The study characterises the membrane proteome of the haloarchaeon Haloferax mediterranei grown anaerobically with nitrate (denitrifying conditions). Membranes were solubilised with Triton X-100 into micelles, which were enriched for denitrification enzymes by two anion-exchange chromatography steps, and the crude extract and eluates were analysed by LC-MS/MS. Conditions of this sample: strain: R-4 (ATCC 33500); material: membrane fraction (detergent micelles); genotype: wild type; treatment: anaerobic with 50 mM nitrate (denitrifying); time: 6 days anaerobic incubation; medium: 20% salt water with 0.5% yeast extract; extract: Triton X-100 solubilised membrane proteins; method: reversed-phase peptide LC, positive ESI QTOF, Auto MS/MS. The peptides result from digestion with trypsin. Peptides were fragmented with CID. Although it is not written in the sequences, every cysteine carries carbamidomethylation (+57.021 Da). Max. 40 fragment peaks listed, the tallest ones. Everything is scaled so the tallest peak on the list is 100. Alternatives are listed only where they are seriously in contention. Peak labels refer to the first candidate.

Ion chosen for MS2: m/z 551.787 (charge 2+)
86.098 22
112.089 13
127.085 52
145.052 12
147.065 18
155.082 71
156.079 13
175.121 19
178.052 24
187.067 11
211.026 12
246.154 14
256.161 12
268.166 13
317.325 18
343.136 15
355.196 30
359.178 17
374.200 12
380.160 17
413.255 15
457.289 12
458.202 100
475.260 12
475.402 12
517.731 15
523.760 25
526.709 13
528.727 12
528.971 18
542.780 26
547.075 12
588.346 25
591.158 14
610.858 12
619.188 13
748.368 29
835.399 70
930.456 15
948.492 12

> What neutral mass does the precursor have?
Result 1101.559 Da; calc: (m/z − 1.00728) × 2.

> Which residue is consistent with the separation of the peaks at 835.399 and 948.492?
The separation is 113.093, consistent with leucine or isoleucine (L/I) at residue mass 113.084.

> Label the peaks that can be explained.
86.098 [imm L/I] | 127.085 [a2] | 155.082 [b2] | 175.121 [y1] | 246.154 [y2] | 268.166 [b3] | 355.196 [b4] | 458.202 [int. PLSC] | 475.260 [y4] | 542.780 [parent-H2O++] | 588.346 [y5] | 748.368 [y6] | 835.399 [y7] | 948.492 [y8]

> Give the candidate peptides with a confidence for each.
GPLSCLTQAR
Confidence: 0.99
Close rivals: -

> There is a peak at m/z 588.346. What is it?
The identity of the m/z 588.346 peak is y5: the last 5 residues (LTQAR), charge 1+.

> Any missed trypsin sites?
Count: 0.